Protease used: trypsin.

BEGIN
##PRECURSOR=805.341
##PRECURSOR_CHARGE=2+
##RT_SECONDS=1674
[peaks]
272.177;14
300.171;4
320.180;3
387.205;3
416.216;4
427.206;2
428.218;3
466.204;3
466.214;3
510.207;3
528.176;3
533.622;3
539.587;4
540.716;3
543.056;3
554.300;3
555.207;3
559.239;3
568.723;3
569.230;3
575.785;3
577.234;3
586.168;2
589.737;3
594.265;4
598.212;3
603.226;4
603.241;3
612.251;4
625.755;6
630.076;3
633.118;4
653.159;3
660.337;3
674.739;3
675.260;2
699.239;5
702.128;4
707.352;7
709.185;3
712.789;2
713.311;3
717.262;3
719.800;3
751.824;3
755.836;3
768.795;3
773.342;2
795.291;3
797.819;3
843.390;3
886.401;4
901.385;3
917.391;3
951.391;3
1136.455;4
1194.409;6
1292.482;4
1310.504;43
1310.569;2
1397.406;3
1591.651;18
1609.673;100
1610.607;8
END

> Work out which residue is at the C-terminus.
Arginine, i.e. R.

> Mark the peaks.
466.20 y4
594.27 y5 +Q
707.35 y6 +I
1136.46 y9 +GEY(+79.97)
568.72 y9^2+
612.25 y10^2+ +S
1310.50 y11 +S
300.17 b2 +WI
387.21 b3 +S
577.23 y5-17
603.24 y10-18^2+
1292.48 y11-18
272.18 a2
773.34 precursor-64^2+
1609.67 precursor
569.23 y9^2+ M+1

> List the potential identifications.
{"WISSGEY(+79.97)IQM(+15.99)SGR": "98%"}